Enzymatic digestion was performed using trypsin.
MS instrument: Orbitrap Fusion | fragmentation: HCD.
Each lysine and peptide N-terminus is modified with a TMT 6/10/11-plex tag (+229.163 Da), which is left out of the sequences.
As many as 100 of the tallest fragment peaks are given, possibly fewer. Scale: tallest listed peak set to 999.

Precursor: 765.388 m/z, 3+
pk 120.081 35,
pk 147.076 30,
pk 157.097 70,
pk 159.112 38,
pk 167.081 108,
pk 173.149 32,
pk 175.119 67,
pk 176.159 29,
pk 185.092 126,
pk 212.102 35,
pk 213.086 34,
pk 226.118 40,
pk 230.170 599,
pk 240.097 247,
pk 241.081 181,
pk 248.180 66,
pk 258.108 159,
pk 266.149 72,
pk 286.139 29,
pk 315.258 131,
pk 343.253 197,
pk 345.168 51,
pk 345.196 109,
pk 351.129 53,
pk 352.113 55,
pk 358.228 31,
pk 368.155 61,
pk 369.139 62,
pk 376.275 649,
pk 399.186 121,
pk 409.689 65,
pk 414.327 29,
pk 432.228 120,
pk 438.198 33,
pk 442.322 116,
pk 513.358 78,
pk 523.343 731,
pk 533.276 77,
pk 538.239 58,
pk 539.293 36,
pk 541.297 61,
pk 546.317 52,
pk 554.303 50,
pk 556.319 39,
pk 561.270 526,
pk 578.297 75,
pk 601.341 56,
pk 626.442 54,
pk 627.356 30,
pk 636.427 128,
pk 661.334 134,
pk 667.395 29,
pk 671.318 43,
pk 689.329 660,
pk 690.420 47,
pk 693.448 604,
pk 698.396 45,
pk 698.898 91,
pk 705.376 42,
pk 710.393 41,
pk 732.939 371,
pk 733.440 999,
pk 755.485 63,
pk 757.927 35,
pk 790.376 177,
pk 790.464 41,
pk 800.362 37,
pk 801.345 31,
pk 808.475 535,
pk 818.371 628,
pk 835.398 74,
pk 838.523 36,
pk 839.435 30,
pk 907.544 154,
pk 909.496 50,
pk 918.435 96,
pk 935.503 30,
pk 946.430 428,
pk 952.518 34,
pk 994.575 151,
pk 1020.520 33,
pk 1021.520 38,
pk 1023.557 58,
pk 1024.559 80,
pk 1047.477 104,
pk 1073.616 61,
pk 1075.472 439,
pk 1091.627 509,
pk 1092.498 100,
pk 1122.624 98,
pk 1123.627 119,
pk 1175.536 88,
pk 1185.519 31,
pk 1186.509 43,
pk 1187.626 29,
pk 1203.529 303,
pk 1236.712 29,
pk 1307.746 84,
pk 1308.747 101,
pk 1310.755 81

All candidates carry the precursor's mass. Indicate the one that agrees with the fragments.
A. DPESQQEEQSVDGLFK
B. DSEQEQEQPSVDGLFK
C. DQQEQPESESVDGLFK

B, sequence DSEQEQEQPSVDGLFK. The b and y ion matches total 9 for A, 17 for B and 9 for C.

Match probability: 99%
Peaks accounted for: 376.275 -> y1 +K, 523.343 -> y2 +F, 636.427 -> y3 +L, 693.448 -> y4 +G, 808.475 -> y5 +D, 907.544 -> y6 +V, 994.575 -> y7 +S, 1091.627 -> y8 +P, 546.317 -> y8 2+, 345.196 -> b1 +D, 432.228 -> b2 +S, 561.270 -> b3 +E, 689.329 -> b4 +Q, 818.371 -> b5 +E, 946.430 -> b6 +Q, 1075.472 -> b7 +E, 1203.529 -> b8 +Q, 790.464 -> y5-H2O, 1073.616 -> y8-H2O, 601.341 -> y9-H2O 2+, 671.318 -> b4-H2O, 800.362 -> b5-H2O, 801.345 -> b5-NH3, 1185.519 -> b8-H2O, 1186.509 -> b8-NH3, 533.276 -> a3, 661.334 -> a4, 790.376 -> a5, 918.435 -> a6, 1047.477 -> a7, 1175.536 -> a8, 157.097 -> internal PS-CO, 167.081 -> internal PS-H2O, 185.092 -> internal PS, 226.118 -> internal QP, 240.097 -> internal EQ-H2O, 258.108 -> internal EQ, 286.139 -> internal DGL, 399.186 -> internal PSVD, 120.081 -> imm F, 230.170 -> intact tag
Probable co-eluting peptide: IVALEM[+15.9949]APQGVR (2+), giving 175.119 -> y1, 442.322 -> b2, 513.358 -> b3, 556.319 -> y5, 626.442 -> b4, 627.356 -> y6, 755.485 -> b5